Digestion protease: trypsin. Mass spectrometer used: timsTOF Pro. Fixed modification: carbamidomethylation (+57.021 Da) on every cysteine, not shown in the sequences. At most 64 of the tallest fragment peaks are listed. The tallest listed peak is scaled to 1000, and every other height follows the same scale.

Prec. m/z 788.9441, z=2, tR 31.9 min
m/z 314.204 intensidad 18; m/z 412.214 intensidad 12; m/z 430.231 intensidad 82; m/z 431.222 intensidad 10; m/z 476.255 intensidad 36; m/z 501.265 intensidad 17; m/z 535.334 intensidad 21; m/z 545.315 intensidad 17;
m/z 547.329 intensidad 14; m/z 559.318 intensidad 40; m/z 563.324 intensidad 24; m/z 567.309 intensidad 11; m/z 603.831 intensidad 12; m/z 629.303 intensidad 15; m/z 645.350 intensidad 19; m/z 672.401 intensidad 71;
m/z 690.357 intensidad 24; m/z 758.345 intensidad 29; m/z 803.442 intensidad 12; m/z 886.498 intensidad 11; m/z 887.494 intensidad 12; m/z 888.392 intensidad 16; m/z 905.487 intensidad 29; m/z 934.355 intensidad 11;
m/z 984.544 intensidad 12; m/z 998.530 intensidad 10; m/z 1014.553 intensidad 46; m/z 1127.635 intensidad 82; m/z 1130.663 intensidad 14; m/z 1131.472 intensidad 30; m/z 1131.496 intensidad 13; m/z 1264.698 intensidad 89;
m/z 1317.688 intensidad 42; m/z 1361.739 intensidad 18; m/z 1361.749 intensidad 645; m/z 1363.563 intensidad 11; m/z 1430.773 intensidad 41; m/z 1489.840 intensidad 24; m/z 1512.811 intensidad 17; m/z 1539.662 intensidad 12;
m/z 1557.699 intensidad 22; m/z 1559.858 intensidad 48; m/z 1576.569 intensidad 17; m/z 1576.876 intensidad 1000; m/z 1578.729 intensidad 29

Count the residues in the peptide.
Residues: 15.

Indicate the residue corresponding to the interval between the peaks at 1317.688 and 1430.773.
Delta = 113.085; match: leucine or isoleucine (L/I) (residue mass 113.084).

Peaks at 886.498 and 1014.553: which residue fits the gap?
Between the peaks lies a gap of 128.055, matching glutamine (Q), for which the residue mass is 128.059.

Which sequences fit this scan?
* SKPHIQVDIGGGQLK 99%

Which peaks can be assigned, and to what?
559.318 → y6+
672.401 → y7+ +I
886.498 → y9+ +VD
1014.553 → y10+ +Q
1127.635 → y11+ +I
1264.698 → y12+ +H
1361.749 → y13+ +P
1489.840 → y14+ +K
563.324 → b5+
905.487 → b8+ +QVD
1317.688 → b13+
1430.773 → b14+ +L
545.315 → b5-H2O+
535.334 → a5+
1576.876 → precursor+
690.357 → internal PHIQVD
887.494 → y9+ isotope
Further peaks fit a co-eluting peptide: VITMNEEEEAPEGK (2+), giving b3+ 314.204, y4+ 430.231, y5+ 501.265, y8+ 888.392, y10+ 1131.472, y12+ 1363.563